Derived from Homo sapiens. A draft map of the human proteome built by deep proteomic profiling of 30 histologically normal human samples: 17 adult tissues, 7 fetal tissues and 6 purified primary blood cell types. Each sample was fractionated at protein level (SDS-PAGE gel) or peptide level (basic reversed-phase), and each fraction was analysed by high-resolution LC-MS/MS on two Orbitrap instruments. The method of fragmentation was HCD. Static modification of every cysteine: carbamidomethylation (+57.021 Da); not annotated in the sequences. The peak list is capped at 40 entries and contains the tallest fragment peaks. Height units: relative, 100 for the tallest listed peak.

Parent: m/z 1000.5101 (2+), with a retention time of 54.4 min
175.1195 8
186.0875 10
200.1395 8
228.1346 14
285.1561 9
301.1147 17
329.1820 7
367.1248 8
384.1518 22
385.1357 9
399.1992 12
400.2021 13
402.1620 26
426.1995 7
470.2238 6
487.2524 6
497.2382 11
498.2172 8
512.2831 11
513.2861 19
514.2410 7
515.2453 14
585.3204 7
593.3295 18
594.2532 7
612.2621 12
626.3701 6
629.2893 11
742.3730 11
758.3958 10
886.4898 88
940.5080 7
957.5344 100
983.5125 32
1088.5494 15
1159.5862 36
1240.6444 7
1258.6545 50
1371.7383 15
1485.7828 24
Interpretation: ANDTLNIVASDHRPFTTK (prob. 99%)
Theoretical neutral mass: 1999.0123 Da | Intensity explained: 66% | Bond coverage: 10 of 17 | Species: Homo sapiens | Precursor neutral mass: 1999.006 Da
Identified fragments: 886.49 (y7) | 1258.65 (y11) | 1159.59 (y10) | 983.51 (y8-H2O) | 402.16 (b4) | 1485.78 (y13) | 384.15 (b4-H2O) | 593.33 (y5) | 301.11 (b3) | 1088.55 (y9) | 1371.74 (y12) | 228.13 (internal LN) | 515.25 (b5) | 612.26 (b6-NH3) | 742.37 (b7) | 629.29 (b6) | 497.24 (b5-H2O) | 186.09 (b2) | 385.14 (b4-NH3) | 498.22 (b5-NH3) | 200.14 (internal LN-CO) | 1240.64 (y11-H2O) | 329.18 (internal TLN) | 487.25 (a5)